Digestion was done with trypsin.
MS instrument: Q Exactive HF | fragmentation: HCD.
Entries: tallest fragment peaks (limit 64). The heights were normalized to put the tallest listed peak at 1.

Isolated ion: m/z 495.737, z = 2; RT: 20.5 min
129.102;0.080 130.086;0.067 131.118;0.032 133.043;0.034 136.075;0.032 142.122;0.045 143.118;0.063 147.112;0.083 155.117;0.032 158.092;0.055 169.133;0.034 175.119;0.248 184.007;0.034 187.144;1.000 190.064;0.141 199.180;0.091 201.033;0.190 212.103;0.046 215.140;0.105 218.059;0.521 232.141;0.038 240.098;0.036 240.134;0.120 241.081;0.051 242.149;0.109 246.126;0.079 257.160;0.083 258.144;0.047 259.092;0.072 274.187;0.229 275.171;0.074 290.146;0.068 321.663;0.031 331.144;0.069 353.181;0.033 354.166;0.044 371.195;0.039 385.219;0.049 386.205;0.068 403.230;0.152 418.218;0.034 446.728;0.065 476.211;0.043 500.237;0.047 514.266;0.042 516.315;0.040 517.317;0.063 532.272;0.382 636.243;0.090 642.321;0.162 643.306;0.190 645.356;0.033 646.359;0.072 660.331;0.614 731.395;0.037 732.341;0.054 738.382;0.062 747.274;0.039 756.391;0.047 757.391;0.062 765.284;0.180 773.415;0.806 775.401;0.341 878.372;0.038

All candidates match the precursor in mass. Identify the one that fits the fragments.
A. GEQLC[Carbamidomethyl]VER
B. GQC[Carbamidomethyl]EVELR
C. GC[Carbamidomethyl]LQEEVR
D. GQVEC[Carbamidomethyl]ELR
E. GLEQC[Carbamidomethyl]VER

C - GC[Carbamidomethyl]LQEEVR. Matched b and y ion counts: 2 for A, 3 for B, 8 for C, 1 for D and 2 for E.

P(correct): 0.99
Ions assigned:
- y6, 773.415
- y5, 660.331
- b2, 218.059
- y4, 532.272
- y1, 175.119
- y2, 274.187
- y5-NH3, 643.306
- y5-H2O, 642.321
- y3, 403.230
- a2, 190.064
- int LQ, 242.149
- y2-NH3, 257.160
- int EE, 259.092
- b3, 331.144
- y3-NH3, 386.205
- y1-NH3, 158.092
- int EE-H2O, 241.081
- y3-H2O, 385.219
- int LQEE, 500.237
- y6-NH3, 756.391
- y4-H2O, 514.266
- int LQE, 371.195
- imm. C(cam), 133.043
- int LQE-H2O, 353.181
- y5-H2O^2, 321.663